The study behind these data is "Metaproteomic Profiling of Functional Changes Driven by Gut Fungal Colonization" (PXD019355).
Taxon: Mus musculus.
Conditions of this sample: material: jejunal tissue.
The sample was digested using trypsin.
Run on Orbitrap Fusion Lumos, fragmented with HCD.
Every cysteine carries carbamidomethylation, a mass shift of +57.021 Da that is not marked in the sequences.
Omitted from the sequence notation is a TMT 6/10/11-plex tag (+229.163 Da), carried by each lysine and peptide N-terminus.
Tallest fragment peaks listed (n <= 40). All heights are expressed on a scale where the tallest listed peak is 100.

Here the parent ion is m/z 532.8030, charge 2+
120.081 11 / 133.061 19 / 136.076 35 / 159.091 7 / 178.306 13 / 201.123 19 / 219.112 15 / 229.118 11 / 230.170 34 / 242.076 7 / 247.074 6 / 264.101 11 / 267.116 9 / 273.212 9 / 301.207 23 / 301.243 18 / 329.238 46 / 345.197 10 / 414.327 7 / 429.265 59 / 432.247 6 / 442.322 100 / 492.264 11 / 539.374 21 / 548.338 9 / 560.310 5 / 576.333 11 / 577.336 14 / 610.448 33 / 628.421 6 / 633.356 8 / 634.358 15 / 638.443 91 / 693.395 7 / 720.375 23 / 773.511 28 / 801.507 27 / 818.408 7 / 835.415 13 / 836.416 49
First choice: VLPVYMN
Assignment confidence: 99%
Mods: only the fixed ones
Protein: SEC24 homolog D, COPII coat complex component (Sec24d, Q6NXL1)
Taxon: Mus musculus
Residues the ladder does not order: none
Peaks accounted for: b2 = 442.322, b4 = 638.443, b1 = 329.238, immonium Y = 136.076, cleaved tag = 230.170, a4 = 610.448, a5 = 773.511, b5 = 801.507, b3 = 539.374, y1 = 133.061, a1 = 301.243, y2 = 264.101, a2 = 414.327, y2-NH3 = 247.074